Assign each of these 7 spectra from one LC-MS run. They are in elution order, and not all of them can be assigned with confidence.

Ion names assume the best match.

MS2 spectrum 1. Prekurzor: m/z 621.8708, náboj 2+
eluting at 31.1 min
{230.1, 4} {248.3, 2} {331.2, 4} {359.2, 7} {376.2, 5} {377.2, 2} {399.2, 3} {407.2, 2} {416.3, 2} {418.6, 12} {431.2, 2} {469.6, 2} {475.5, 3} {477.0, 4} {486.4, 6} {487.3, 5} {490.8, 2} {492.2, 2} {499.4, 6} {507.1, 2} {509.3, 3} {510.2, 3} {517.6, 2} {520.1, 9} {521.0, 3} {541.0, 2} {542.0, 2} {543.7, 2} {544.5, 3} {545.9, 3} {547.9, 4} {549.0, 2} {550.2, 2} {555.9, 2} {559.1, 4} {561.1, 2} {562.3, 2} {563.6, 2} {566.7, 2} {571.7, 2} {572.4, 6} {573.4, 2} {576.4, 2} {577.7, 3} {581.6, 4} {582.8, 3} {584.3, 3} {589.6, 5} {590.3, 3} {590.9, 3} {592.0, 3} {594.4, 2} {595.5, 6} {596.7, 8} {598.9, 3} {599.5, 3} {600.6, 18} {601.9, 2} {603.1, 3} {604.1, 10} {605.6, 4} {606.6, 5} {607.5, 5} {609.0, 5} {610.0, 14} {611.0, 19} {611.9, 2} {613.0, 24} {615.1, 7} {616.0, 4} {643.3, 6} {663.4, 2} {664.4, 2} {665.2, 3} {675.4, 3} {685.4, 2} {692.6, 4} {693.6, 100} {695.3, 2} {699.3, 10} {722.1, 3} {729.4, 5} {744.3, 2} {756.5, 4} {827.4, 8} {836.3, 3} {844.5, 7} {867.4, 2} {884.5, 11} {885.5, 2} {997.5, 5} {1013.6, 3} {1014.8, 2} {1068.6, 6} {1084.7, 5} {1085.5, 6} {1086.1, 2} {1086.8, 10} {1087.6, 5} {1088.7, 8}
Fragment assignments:
331.2 → a(1)
359.2 → b(1)
399.2 → y(3)-NH3
416.3 → y(3)
572.4 → a(3)
613.0 → precursor-H2O++
643.3 → y(5)
699.3 → b(4)
827.4 → b(5)
884.5 → y(7)
885.5 → y(7) isotope
997.5 → b(6)
1068.6 → b(7)
First choice: (tmt)-EQLVQK(ac)AR (confidence 99%)

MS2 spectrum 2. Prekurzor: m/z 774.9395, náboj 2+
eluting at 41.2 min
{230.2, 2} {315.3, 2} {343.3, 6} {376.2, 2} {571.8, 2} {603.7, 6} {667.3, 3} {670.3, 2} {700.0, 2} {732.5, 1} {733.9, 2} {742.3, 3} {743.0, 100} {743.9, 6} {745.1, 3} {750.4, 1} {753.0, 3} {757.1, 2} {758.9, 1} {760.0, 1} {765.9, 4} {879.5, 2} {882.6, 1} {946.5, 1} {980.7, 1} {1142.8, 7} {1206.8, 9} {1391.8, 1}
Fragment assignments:
315.3 → a(1)
343.3 → b(1)
765.9 → precursor-H2O++
946.5 → b(6)
1206.8 → y(8)
First choice: (tmt)-LPTEM(ox)EGK(ac)K(tmt) (confidence 90%)

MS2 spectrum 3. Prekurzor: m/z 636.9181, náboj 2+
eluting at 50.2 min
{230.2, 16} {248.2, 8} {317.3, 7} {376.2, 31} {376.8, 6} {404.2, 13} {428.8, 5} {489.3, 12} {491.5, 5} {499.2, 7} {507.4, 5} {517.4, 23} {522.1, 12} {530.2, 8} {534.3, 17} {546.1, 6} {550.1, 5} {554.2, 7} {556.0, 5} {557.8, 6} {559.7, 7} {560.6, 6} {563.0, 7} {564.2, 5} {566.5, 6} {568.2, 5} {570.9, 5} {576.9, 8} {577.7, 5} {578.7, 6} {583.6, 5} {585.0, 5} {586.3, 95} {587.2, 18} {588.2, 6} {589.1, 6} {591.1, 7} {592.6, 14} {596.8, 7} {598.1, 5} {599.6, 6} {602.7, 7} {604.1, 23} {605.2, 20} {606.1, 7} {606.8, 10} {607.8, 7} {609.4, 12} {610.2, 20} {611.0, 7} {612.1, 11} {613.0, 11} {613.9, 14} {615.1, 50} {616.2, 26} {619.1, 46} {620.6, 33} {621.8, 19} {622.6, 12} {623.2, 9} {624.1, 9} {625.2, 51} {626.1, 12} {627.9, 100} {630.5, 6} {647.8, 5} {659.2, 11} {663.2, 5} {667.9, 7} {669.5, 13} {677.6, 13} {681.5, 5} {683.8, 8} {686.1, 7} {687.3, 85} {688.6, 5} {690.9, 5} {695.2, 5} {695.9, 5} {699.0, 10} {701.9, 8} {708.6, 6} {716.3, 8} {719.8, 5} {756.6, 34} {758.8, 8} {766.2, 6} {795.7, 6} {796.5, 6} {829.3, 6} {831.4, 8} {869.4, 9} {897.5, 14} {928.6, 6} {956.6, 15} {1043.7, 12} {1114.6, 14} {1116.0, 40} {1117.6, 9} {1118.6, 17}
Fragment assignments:
376.2 → y(1) or a(2)
404.2 → b(2)
489.3 → y(2)
499.2 → b(3)-H2O
517.4 → b(3)
586.3 → y(3)
587.2 → y(3) isotope
627.9 → precursor-H2O++
687.3 → b(4)
756.6 → y(4)
869.4 → y(5) or a(6)
897.5 → b(6)
956.6 → y(6)
First choice: (tmt)-SSLK(ac)PIK(tmt) (confidence 99%)

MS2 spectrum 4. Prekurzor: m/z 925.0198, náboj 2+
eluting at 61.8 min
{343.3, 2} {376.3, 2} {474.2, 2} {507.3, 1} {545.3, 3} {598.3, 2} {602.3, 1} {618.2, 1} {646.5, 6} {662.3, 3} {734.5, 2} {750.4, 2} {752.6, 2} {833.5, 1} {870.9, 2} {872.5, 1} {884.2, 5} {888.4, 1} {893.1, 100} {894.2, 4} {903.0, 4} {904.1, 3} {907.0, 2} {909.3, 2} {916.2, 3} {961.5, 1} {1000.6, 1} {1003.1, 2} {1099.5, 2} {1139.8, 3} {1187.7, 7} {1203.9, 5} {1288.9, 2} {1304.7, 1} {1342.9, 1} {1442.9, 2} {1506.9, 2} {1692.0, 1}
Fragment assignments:
343.3 → b(1)
376.3 → y(1)
545.3 → b(3)
646.5 → b(4)
872.5 → b(6)
916.2 → precursor-H2O++
1000.6 → b(7)
1139.8 → b(9)-NH3
1203.9 → y(8)
1506.9 → y(11)
First choice: (tmt)-IMATPEQVGK(ac)M(ox)K(tmt) (confidence 80%)

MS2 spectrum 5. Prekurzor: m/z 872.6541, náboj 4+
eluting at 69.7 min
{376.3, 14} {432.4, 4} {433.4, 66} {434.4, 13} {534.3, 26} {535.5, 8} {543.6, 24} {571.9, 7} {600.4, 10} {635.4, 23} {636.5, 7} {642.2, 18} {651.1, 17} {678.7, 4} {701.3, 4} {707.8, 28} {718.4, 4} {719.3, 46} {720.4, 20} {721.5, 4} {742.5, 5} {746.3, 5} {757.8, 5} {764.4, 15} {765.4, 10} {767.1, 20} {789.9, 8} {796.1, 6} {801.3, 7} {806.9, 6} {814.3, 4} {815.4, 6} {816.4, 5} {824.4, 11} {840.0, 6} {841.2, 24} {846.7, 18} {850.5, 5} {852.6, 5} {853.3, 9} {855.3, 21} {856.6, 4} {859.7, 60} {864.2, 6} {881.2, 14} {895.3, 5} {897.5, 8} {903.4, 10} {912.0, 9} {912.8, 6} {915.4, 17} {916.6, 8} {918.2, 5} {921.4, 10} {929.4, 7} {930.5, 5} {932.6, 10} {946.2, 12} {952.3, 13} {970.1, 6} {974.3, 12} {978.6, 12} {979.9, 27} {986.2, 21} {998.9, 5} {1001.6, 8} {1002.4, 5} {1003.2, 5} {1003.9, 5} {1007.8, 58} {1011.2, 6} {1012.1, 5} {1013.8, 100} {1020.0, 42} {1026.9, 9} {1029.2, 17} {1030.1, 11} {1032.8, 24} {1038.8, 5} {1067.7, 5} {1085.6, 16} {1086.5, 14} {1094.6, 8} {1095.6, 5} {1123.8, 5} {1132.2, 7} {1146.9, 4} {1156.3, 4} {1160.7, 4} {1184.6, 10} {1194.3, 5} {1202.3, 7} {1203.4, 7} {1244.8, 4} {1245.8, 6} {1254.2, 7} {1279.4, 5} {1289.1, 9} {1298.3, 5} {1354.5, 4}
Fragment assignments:
376.3 → y(1)
433.4 → y(2)
434.4 → y(2) isotope
534.3 → y(3)
535.5 → y(3) isotope
543.6 → b(8)++
600.4 → b(10)++
635.4 → y(4)
636.5 → y(4) isotope
651.1 → b(11)++
701.3 → b(5)-H2O
719.3 → b(5)
720.4 → b(5) isotope
764.4 → y(5)
767.1 → b(13)++
824.4 → b(14)++
881.2 → b(15)++
897.5 → b(7)-H2O
912.0 → y(14)-H2O++
915.4 → b(7)
916.6 → b(7) isotope
978.6 → y(15)++
1029.2 → y(16)++
1085.6 → b(8)
1086.5 → b(8) isotope
First choice: (tmt)-DSESAPVK(ac)GGTMTDLDEQEDESMETTGK(tmt) (confidence 99%)

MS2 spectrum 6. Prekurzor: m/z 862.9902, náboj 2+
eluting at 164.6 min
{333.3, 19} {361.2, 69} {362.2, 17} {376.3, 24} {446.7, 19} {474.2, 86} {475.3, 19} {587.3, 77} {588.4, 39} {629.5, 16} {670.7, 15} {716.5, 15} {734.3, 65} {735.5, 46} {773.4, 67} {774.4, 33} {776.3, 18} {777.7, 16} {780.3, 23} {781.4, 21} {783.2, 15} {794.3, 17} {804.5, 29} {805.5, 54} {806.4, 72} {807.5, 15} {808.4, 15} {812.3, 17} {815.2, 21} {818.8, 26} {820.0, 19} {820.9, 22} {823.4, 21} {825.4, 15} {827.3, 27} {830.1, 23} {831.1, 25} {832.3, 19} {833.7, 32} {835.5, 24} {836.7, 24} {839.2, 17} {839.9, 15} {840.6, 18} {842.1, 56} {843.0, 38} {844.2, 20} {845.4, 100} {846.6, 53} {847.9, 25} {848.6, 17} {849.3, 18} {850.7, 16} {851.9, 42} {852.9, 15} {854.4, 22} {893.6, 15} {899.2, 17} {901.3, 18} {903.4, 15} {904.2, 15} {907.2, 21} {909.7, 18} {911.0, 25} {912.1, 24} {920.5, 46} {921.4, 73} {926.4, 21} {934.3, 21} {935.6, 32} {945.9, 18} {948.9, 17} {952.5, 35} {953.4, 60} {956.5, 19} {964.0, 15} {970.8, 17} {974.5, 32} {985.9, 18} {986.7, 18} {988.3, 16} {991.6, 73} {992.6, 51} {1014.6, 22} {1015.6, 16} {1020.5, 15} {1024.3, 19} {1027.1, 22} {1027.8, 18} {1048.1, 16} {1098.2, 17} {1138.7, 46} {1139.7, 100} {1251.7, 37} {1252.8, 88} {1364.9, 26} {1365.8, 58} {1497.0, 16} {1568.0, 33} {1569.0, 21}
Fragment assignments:
333.3 → a(1)
361.2 → b(1)
362.2 → b(1) isotope
474.2 → b(2)
475.3 → b(2) isotope
587.3 → b(3)
588.4 → b(3) isotope
629.5 → y(6)
716.5 → b(4)-H2O or y(7)
734.3 → b(4)
773.4 → y(8)
774.4 → y(8) isotope
805.5 → b(5)
920.5 → y(9)
952.5 → b(6)
991.6 → y(10)
992.6 → y(10) isotope
1138.7 → y(11)
1251.7 → y(12)
1364.9 → y(13)
First choice: (tmt)-MILFAFGSALAQAR (confidence 99%)

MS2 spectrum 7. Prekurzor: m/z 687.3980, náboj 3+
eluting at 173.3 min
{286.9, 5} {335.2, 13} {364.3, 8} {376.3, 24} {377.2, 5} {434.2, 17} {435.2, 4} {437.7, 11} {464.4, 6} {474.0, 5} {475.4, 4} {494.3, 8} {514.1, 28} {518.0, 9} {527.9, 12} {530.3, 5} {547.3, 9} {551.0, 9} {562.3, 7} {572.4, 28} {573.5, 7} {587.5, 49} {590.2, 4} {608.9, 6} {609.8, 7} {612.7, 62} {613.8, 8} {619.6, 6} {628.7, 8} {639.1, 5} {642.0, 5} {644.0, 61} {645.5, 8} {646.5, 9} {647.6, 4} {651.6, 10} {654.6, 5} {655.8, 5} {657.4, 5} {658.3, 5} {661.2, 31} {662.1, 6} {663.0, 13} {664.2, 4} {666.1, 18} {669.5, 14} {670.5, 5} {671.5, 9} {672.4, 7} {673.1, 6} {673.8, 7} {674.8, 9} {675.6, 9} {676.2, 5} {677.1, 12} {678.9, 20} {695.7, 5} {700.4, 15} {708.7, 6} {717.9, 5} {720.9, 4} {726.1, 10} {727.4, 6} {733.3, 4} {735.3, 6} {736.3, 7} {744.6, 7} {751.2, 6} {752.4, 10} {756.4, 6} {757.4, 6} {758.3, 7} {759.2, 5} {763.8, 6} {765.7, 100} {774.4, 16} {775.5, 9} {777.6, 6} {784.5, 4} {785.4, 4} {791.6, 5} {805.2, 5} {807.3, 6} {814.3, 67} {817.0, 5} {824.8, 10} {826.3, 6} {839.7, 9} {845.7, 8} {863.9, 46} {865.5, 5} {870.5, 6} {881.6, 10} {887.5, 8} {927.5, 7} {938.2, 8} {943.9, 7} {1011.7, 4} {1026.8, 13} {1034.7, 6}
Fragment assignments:
335.2 → y(2)
434.2 → y(3)
435.2 → y(3) isotope
514.1 → b(8)++
518.0 → y(8)++
547.3 → y(4)
587.5 → b(9)++
644.0 → b(10)++
661.2 → y(5)
662.1 → y(5) isotope
774.4 → y(6)
775.5 → y(6) isotope
814.3 → b(13)++
863.9 → b(14)++
887.5 → y(7)
927.5 → b(7)
First choice: (tmt)-SILTPEGVFILNLVC(cam)R (confidence 99%)

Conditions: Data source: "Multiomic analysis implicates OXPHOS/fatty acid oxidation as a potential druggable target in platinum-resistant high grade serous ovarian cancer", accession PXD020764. Taxon: Homo sapiens. Paired high grade serous ovarian cancer cell lines taken from three patients before and after acquiring platinum resistance were treated with carboplatin (8 and 24 hours) or vehicle, in biological triplicate, and profiled by multiomics to find pathways linked to resistance. These runs are the acetylome of the cell lines, multiplexed as six TMT-10plex groups, each with a pooled bridge channel. Cell lysates digested, acetyl-lysine peptides enriched with an antibody, TMT-10plex labelled with a pooled bridge channel, analysed by LC-MS/MS on an Orbitrap Fusion. Experimental condition: material: cells; health: high grade serous ovarian cancer; extract: acetyl-lysine peptide enrichment (acetylome); multiplexed conditions: cell line pairs (platinum-sensitive and resistant), carboplatin 8 h, 24 h or vehicle, plus bridge channel. The protein sample was treated with trypsin for digestion. Instrument: Orbitrap Fusion (fragmentation by CID). Fragments were measured at unit resolution, so match them within 0.5 m/z.